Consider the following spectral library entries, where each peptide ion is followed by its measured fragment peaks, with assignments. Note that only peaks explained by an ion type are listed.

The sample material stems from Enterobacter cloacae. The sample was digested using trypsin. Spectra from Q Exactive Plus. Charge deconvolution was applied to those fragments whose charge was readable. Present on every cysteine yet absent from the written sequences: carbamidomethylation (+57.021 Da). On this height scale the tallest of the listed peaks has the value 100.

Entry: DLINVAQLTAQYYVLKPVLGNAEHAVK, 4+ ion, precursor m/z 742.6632
2395.32: 4 (y22-H2O)
2342.30: 13 (y21)
2324.29: 7 (y21-H2O)
2214.24: 42 (y20)
2196.22: 6 (y20-H2O)
2101.15: 50 (y19)
2084.14: 6 (y19-NH3)
2000.11: 26 (y18)
1929.07: 15 (y17)
1912.04: 8 (y17-NH3)
1911.06: 5 (y17-H2O)
1801.01: 24 (y16)
1637.95: 23 (y15)
1474.88: 5 (y14)
1375.81: 12 (y13)
1262.73: 24 (y12)
1207.18: 5 (y22²⁺)
1134.63: 100 (y11)
1116.62: 5 (y11-H2O)
938.51: 11 (y9)
825.43: 19 (y8)
768.41: 4 (y7)
737.95: 5 (y14²⁺)
654.36: 3 (y6)
555.32: 10 (b5)
539.29: 3 (int YYVL)
456.25: 10 (b4)
454.28: 6 (y4)
426.20: 6 (int YYV)
414.24: 3 (int AQLT)
342.20: 11 (b3)
327.20: 3 (int INV)
327.14: 4 (int YY)
313.19: 3 (int AQL)
301.15: 3 (int TAQ)
299.17: 3 (int VAQ)
285.15: 6 (int NVA)
263.14: 4 (int YV)
242.19: 6 (int LK)
229.12: 26 (b2)
228.14: 11 (int IN)
214.12: 9 (int NV)
ID confidence: 0.99

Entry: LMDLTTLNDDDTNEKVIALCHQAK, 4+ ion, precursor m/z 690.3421
2286.11: 12 (y20)
2084.01: 55 (y18)
1970.93: 100 (y17)
1856.89: 52 (y16)
1129.55: 21 (b20-H2O²⁺)
1093.04: 11 (y19²⁺)
1039.58: 16 (y9)
977.46: 24 (y17-NH3²⁺)
940.51: 39 (y8)
871.44: 27 (y15²⁺)
827.42: 52 (y7)
756.40: 16 (y6)
643.30: 20 (y5)
360.16: 40 (b3)
329.18: 11 (y3-NH3)
217.14: 45 (a2)
201.12: 33 (y2-NH3)
ID confidence: 0.99

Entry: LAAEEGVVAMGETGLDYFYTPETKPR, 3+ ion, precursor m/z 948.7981
2331.14: 20 (y21)
2175.04: 40 (y19)
1687.83: 16 (y14)
1586.80: 20 (y13)
1416.68: 30 (y11)
1301.65: 30 (y10)
1138.59: 48 (y9)
1038.50: 24 (y18²⁺)
1003.48: 22 (y17²⁺ iso1)
1002.98: 14 (y17²⁺)
991.52: 36 (y8)
973.51: 100 (y8-H2O)
937.46: 13 (y16²⁺)
828.46: 26 (y7)
727.41: 41 (y6)
272.17: 64 (y2)
256.17: 13 (b3)
ID confidence: 0.99